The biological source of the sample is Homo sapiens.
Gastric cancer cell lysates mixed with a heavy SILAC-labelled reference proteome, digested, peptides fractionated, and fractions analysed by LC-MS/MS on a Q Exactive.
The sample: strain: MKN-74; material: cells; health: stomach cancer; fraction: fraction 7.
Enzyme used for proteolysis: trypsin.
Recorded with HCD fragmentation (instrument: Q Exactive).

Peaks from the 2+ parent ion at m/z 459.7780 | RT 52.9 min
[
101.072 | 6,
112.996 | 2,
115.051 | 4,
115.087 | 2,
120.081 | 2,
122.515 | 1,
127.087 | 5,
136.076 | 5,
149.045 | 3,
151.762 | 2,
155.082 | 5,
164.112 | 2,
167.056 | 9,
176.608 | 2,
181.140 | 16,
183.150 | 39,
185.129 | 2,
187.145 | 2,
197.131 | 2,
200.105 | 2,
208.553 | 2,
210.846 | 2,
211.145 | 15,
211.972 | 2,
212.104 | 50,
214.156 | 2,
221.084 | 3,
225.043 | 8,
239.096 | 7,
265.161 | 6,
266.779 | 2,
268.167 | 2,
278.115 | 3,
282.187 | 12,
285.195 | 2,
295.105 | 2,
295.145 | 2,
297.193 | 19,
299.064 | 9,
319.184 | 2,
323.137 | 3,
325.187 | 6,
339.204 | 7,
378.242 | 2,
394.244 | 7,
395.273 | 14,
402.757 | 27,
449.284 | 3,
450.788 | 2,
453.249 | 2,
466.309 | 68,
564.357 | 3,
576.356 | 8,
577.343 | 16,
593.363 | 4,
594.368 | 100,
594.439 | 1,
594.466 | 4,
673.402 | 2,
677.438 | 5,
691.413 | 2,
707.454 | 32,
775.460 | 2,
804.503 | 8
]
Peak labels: 101.072: immonium Q; 115.051: b2; 127.087: internal GP-CO; 155.082: internal GP; 164.112: y1-NH3; 181.140: y1; 183.150: internal PL-CO; 185.129: internal AL; 200.105: internal QA; 211.145: internal PL; 212.104: b3; 265.161: y2-NH3; 268.167: internal GPL; 282.187: y2; 297.193: a4; 325.187: b4; 339.204: internal PLQ; 378.242: y3-NH3; 394.244: y7-NH3 2+; 395.273: y3; 402.757: y7 2+; 449.284: y4-NH3; 453.249: b5; 466.309: y4; 576.356: y5-H2O; 577.343: y5-NH3; 594.368: y5; 707.454: y6; 804.503: y7
Candidate: GGPLQALTR(+6.02)
Confidence: 0.99
Molecular formula: C33[13C]6H69N13O12 | Calculated mass: 917.5390 Da | Matched intensity: 82% | Protein: Lamina-associated polypeptide 2, isoforms beta/gamma (TMPO, P42167) | Residues: 240-248 | Residues the ladder does not order: none